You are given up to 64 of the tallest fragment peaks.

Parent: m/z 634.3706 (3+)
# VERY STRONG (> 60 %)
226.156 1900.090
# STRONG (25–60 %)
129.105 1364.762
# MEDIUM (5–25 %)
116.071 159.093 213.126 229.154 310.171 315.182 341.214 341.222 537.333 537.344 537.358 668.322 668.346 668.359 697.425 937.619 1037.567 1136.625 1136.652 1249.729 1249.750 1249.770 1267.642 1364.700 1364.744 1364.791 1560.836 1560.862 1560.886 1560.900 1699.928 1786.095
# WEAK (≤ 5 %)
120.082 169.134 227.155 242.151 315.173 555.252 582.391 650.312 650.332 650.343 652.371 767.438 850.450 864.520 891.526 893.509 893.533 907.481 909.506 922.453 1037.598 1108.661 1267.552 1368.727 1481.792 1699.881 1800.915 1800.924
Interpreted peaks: 116.071 (y1), 341.222 (y3), 537.344 (y5), 652.371 (y6), 864.520 (y8), 555.252 (b4), 668.346 (b5), 909.506 (b7), 1037.567 (b8), 1136.652 (b9), 1249.729 (b10), 1364.762 (b11), 1560.886 (b13), 893.509 (b15^2), 226.156 (y2-18), 650.332 (b5-18), 891.526 (b7-18), 1108.661 (a9), 159.093 (imm. W)
Match: [Gln->pyro-Glu]-QEWKIKLQVLDPVPKP [very high, 99%]
Bond coverage: 9 of 15 | Protein: CD48 antigen (CD48, P09326) | Location: 119-134 | Taxon: Homo sapiens | Residues whose order the peaks leave open: Q1-K4, K6-L7, P12-V13, P14-K15

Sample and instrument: The specimen is from Homo sapiens. Recorded for this sample: run type: fraction series; strain: IHW09090; material: HLA-homozygous B lymphoblastoid cells; medium: RPMI with 15% fetal bovine serum and sodium pyruvate; extract: HLA-DQ-bound peptides (SPVL3 antibody affinity eluate); fraction: RP-HPLC fraction 24. Sample preparation did not include digestion with a protease. Acquisition was done on TripleTOF 5600.